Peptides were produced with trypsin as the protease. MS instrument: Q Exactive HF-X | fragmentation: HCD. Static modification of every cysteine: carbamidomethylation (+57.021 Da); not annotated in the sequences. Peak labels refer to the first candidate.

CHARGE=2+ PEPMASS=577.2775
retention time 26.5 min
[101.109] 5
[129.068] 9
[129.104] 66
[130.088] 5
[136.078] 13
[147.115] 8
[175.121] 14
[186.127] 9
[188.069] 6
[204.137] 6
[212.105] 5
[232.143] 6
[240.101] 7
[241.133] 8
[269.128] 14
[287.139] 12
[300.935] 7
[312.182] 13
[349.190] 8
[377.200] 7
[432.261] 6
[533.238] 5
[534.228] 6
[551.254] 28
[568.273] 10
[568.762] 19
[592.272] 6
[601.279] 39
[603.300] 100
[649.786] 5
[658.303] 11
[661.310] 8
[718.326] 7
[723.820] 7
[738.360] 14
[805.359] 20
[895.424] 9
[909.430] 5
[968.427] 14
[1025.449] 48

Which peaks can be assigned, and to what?
101.109 a1 | 136.078 Y immonium | 175.121 y1 | 186.127 b2 | 349.190 b3 | 377.200 y3 | 533.238 b5-H2O | 534.228 b5-NH3 | 551.254 b5 | 568.273 precursor-H2O^2 | 568.762 precursor-NH3^2 | 603.300 y5 | 718.326 y6 | 805.359 y7 | 968.427 y8 | 1025.449 y9

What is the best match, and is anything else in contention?
KGYSDPEMAR (confidence 99%)

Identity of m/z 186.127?
The peak at m/z 186.127 is the ion b2, which here means the first 2 residues (KG), charge 1+.

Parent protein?
DNA polymerase III subunit delta (BTBSAS_110020, A0A1D2KIY1, Brochothrix thermosphacta), residues 267 to 276.